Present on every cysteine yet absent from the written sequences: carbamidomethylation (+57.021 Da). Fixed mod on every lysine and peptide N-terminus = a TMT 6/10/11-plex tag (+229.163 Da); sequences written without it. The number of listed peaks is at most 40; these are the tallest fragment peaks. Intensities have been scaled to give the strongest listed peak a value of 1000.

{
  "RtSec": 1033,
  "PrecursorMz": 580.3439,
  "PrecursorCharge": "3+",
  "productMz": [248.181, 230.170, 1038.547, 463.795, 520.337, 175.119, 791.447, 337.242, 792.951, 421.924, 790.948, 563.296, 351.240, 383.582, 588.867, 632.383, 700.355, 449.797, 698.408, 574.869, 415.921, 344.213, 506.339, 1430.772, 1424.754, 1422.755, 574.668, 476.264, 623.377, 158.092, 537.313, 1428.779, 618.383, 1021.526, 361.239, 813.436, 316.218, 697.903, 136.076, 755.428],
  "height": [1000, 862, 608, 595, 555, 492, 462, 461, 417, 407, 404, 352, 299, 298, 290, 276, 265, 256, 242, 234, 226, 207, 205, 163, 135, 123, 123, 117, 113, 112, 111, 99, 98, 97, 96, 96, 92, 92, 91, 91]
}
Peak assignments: 175.119 [y1 +R], 476.264 [y4 +MVA], 563.296 [y5 +S], 700.355 [y6 +H], 813.436 [y7 +L], 1038.547 [y9 +PQ], 698.408 [y10++ +K], 344.213 [b1 +N], 351.240 [b2++ +K], 463.795 [b4++ +PQ], 520.337 [b5++ +L], 588.867 [b6++ +H], 632.383 [b7++ +S], 697.903 [b8++ +M], 158.092 [y1-NH3], 1021.526 [y9-NH3], 623.377 [b7-H2O++], 316.218 [a1], 574.668 [precursor-NH3+++], 230.170 [tag ion]
Top candidate: NKPQLHSMVAR
Conf.: almost certain
Alternative assignments: n/a
Mods: only the fixed ones | Error: +1.2 ppm | Explained intensity: 52% | Taxon: Rattus norvegicus | Order not shown by the fragments: P3-Q4, V9-A10

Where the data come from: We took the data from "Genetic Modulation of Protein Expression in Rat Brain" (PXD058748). Source organism: Rattus norvegicus. Conditions of this sample: material: whole brain. The proteins underwent trypsin digestion. Fragmentation by HCD; spectra measured on Orbitrap Fusion.